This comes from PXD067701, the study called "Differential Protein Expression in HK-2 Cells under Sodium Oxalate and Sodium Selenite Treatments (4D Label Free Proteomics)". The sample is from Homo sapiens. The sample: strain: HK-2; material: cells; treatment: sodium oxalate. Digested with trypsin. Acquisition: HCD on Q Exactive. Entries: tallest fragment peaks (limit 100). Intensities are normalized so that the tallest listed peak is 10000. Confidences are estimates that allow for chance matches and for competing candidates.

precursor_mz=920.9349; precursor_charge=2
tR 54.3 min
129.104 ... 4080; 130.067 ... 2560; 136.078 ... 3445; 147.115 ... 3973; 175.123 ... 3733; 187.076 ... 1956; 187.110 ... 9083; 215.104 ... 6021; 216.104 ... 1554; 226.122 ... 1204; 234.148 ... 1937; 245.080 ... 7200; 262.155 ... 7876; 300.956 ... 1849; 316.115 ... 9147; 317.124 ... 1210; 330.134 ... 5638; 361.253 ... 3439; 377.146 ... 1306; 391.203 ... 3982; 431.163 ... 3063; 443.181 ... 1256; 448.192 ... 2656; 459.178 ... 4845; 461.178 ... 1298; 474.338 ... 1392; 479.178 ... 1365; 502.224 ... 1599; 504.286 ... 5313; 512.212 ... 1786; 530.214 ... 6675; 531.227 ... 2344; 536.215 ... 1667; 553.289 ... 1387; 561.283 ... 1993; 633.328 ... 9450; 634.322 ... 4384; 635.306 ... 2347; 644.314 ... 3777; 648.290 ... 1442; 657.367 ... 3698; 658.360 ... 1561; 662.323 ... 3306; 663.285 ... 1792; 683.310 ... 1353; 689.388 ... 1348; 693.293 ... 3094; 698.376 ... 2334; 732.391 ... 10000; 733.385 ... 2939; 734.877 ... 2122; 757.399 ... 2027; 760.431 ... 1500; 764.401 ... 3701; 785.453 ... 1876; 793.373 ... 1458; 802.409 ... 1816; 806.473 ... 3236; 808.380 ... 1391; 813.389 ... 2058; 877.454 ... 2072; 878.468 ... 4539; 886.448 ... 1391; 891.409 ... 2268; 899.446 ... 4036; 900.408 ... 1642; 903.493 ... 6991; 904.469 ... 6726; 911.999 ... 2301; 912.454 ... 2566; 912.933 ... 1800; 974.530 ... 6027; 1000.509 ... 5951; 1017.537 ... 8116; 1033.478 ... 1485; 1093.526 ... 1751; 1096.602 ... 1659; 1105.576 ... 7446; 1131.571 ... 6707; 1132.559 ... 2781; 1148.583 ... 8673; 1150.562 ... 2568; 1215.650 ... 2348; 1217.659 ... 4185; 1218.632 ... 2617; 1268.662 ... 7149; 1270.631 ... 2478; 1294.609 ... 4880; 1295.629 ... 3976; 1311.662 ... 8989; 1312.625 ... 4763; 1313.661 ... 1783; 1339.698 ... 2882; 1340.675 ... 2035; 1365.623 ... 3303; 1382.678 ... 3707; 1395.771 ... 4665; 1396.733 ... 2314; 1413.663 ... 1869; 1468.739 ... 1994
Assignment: DVDEAYMNK[Carbamyl]VELESR
Posterior probability: 90%
Explained intensity: 42% | From protein: Keratin, type II cytoskeletal 8 (KRT8, P05787) | Organism: Homo sapiens
Marked peaks:
- y1+, 175.123
- y2+, 262.155
- y3+, 391.203
- y4+, 504.286
- y5+, 633.328
- y6+, 732.391
- y7+, 903.493
- y8+, 1017.537
- y9+, 1148.583
- y10+, 1311.662
- y11+, 1382.678
- b2+, 215.104
- b3+, 330.134
- b4+, 459.178
- b5+, 530.214
- y7-NH3+, 886.448
- y8-NH3+, 1000.509
- y9-NH3+, 1131.571
- y10-NH3+, 1294.609
- y11-NH3+, 1365.623
- b5-H2O+, 512.212
- a2+, 187.110
- int DEA, 316.115
- int DEAY, 479.178
- imm Y, 136.078